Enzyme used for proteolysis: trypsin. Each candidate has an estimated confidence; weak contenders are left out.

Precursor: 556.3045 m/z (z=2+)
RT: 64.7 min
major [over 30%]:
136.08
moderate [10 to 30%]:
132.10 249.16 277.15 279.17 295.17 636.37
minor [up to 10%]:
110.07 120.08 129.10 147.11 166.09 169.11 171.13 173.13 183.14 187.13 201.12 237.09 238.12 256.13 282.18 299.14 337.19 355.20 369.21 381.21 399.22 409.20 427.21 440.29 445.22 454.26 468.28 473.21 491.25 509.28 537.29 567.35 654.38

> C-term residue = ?
L/I, leucine or isoleucine.

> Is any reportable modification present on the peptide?
Modifications to report: none.

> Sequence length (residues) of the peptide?
It has 10 residues.

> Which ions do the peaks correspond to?
y1 = 132.10, y2 = 295.17, b3 = 282.18, b4 = 369.21, b5 = 468.28, b6 = 567.35, b7 = 654.38, y2-H2O = 277.15, b7-H2O = 636.37, a5 = 440.29, int PAS-H2O = 238.12, int PAS = 256.13, int PASV = 355.20, imm. Y = 136.08

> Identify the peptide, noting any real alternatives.
LPASVVSYYL
Conf.: almost certain, 99%

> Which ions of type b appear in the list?
b3, b4, b5, b6 and b7.

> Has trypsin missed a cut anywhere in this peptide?
No site was missed.